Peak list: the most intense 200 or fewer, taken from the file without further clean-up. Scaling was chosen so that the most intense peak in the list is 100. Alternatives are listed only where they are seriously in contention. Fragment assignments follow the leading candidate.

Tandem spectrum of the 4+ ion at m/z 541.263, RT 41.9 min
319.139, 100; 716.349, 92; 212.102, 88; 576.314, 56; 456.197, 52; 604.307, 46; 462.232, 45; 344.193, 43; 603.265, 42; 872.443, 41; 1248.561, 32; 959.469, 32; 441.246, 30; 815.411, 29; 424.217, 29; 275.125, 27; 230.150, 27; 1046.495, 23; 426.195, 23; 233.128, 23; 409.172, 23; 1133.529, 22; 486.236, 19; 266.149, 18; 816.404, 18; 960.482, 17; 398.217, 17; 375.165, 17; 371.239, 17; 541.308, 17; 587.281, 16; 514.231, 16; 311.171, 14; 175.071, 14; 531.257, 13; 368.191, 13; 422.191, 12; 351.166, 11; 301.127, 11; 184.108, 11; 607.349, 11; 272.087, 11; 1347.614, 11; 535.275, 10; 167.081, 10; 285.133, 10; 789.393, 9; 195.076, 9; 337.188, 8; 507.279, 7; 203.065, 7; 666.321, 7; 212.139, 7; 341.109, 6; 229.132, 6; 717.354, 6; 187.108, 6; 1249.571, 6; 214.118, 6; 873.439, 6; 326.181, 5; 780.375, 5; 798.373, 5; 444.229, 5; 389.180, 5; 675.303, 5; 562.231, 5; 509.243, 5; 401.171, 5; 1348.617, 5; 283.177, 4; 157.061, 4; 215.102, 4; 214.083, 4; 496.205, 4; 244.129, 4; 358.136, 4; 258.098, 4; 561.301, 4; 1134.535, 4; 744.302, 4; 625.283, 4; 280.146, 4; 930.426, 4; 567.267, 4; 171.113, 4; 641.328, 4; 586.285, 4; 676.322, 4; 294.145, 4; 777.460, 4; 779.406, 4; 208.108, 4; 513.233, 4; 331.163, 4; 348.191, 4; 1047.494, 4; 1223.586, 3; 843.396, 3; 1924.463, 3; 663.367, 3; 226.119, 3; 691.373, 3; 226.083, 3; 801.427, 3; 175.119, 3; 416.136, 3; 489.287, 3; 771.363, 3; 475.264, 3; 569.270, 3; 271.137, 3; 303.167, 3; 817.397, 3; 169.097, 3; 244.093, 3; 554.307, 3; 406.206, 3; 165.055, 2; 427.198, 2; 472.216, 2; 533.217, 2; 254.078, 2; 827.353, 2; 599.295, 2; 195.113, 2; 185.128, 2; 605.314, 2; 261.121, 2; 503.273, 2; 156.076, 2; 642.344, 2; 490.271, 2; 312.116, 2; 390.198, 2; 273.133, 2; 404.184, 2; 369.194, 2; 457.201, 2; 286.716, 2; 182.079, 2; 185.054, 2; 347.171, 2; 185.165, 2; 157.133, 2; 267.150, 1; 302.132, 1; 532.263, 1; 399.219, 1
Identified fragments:
| m/z | ion |
|---|---|
| 182.079 | y1 +Y |
| 319.139 | y2 +H |
| 456.197 | y3 +H |
| 603.265 | y4 +F |
| 716.349 | y5 +L |
| 872.443 | y7 +GV |
| 959.469 | y8 +S |
| 1046.495 | y9 +S |
| 1133.529 | y10 +S |
| 567.267 | y10 2+ |
| 1248.561 | y11 +D |
| 230.150 | b2 +TK |
| 344.193 | b3 +N |
| 441.246 | b4 +P |
| 604.307 | b5 +Y |
| 815.411 | b7 +PN |
| 1347.614 | b13 |
| 301.127 | y2-H2O |
| 771.363 | y14-NH3 2+ |
| 212.139 | b2-H2O |
| 326.181 | b3-H2O |
| 424.217 | b4-NH3 |
| 587.281 | b5-NH3 |
| 294.145 | b5-NH3 2+ |
| 798.373 | b7-NH3 |
| 576.314 | a5 |
| 157.061 | internal-SS-H2O |
| 175.071 | internal-SS |
| 184.108 | internal-NP-CO |
| 185.054 | internal-DS-H2O |
| 187.108 | internal-VD-CO |
| 203.065 | internal-DS |
| 212.102 | internal-NP |
| 214.118 | internal-NV |
| 215.102 | internal-VD |
| 226.119 | internal-SGV-H2O |
| 233.128 | internal-PY-CO |
| 244.129 | internal-SGV |
| 261.121 | internal-PY |
| 275.125 | internal-HH |
| 285.133 | internal-FH |
| 302.132 | internal-VDS |
| 311.171 | internal-PNV |
| 375.165 | internal-NPY |
| 398.217 | internal-LFH |
| 422.191 | internal-FHH |
| 426.195 | internal-PNVD |
| 472.216 | internal-NPYP |
| 513.233 | internal-PNVDS |
| 535.275 | internal-LFHH |
| 399.219 | internal-LFH M+1 |
| 427.198 | internal-PNVD M+1 |
| 457.201 | y3 M+1 |
| 605.314 | b5 M+1 |
| 717.354 | y5 M+1 |
| 873.439 | y7 M+1 |
| 1047.494 | y9 M+1 |
| 1134.535 | y10 M+1 |
| 1249.571 | y11 M+1 |
| 1348.617 | b13 M+1 |
Top hit: TKNPYPNVDSSSGVLFHHY - firm, 99%
PTMs: none; Formula: C98H140N26O30; Theoretical neutral mass: 2161.0229 Da; Explained intensity: 68%; Backbone bonds with an ion: 16 of 18; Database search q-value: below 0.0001; Source protein: Citrate synthase (SMACR_05990, A0A8S8ZT26); Species: Sordaria macrospora; Observed mass: 2161.023 Da; Termini: one end was not made by the enzyme

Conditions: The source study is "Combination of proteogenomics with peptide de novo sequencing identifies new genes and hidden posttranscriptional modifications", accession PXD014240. Derived from Sordaria macrospora. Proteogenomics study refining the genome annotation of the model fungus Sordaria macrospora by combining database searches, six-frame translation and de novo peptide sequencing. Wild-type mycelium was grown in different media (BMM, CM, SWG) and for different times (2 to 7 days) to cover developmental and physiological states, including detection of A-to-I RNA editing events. Recorded for this sample: strain: R19027 (wild type); genotype: wild type; genome: PRJNA391581; material: mycelium; time: 7 days; medium: BMM liquid medium; method: trypsin digestion, pH 8. Protease: trypsin.